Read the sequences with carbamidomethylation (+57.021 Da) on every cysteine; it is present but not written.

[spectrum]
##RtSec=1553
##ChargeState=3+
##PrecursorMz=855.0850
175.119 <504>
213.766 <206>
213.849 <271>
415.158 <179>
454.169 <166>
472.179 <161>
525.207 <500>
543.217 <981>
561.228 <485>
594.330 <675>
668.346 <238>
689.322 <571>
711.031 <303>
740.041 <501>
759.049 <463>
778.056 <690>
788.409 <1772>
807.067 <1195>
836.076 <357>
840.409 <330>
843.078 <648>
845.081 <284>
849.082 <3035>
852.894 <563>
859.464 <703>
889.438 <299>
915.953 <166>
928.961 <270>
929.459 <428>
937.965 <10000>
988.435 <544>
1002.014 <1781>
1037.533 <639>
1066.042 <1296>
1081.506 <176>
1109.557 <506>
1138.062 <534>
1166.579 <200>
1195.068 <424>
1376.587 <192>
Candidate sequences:
1. GSSGGSGAKPSDTASEATRPATSTLNR (prob. 99%)
Mods: none | Molecular formula: C101H171N35O43 | Mass error: +2.4 ppm | Cleavages seen: 14 of 26 | Measured neutral mass: 2562.233 Da
Peak identities: 937.965: y18²⁺, 849.082: prec-H2O³⁺, 1002.014: y19²⁺, 788.409: y15²⁺, 1066.042: y21²⁺, 807.067: y25³⁺, 543.217: b8-H2O, 859.464: y8, 778.056: y24³⁺, 594.330: y11²⁺, 1037.533: y20²⁺, 689.322: b9, 852.894: b19²⁺, 988.435: b12, 1109.557: y22²⁺, 175.119: y1, 561.228: b8, 929.459: y18-NH3²⁺, 1195.068: b26²⁺, 836.076: y26³⁺, 889.438: y17²⁺, 928.961: y18-H2O²⁺, 1166.579: y24²⁺, 1376.587: b16, 415.158: b6-H2O, 1081.506: b24²⁺, 472.179: b7-H2O

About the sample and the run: organism=Cricetulus griseus. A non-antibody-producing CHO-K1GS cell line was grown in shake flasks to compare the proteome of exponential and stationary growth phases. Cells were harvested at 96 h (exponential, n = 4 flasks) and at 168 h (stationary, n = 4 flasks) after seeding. Recorded for this sample: strain: CHO-K1GS (non-antibody producing); material: cell pellet; medium: CD FortiCHO with 4 mM L-glutamine; treatment: cycloheximide before harvest; dose: 100 µg/ml for 5 min; time: 96 h (exponential phase). Cleavage enzyme: trypsin. The instrument in this experiment was Orbitrap Eclipse; ions were fragmented by HCD.